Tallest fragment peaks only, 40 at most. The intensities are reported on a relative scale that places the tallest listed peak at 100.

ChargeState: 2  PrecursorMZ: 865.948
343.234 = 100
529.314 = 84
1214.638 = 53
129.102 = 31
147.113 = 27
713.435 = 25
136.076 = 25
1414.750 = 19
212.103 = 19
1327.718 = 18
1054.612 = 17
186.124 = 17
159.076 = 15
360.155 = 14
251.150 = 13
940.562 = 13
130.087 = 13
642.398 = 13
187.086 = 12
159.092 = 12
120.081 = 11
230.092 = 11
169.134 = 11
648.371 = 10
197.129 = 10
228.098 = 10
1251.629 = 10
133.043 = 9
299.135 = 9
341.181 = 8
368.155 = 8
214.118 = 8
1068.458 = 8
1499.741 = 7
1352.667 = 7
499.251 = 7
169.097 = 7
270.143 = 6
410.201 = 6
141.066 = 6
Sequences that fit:
  ASASSLC(cam)NNLAIWPVK, probability 99%
Chemical formula: C76H123N21O23S
Monoisotopic mass: 1729.8821 Da
Bond coverage: 11 of 15
From protein: WD repeat-containing protein 54 beta-propeller domain-containing protein (NEMVEDRAFT_v1g166198, A7S438)
Position in protein: 12-27
Precursor neutral mass: 1729.881 Da
Stretches of unproven order: A1-S2, A3-S4, N9-L10, P14-V15
Annotation:
| m/z | ion |
|---|---|
| 343.234 | y3 |
| 529.314 | y4 |
| 1214.638 | y10 |
| 129.102 | y1-H2O |
| 147.113 | y1 |
| 713.435 | y6 |
| 1414.750 | y12 |
| 212.103 | b3-H2O |
| 1327.718 | y11 |
| 1054.612 | y9 |
| 159.076 | b2 |
| 940.562 | y8 |
| 130.087 | y1-NH3 |
| 642.398 | y5 |
| 159.092 | immonium W |
| 169.134 | internal PV-CO |
| 197.129 | internal PV |
| 133.043 | immonium C(cam) |
| 299.135 | b4-H2O |
| 499.251 | b6-H2O |
| 141.066 | b2-H2O |

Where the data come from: The sample is from Nematostella vectensis. Protease: trypsin. The measurements were made on Q Exactive. Processing: isotope clusters collapsed and converted to charge 1; other peaks left as measured.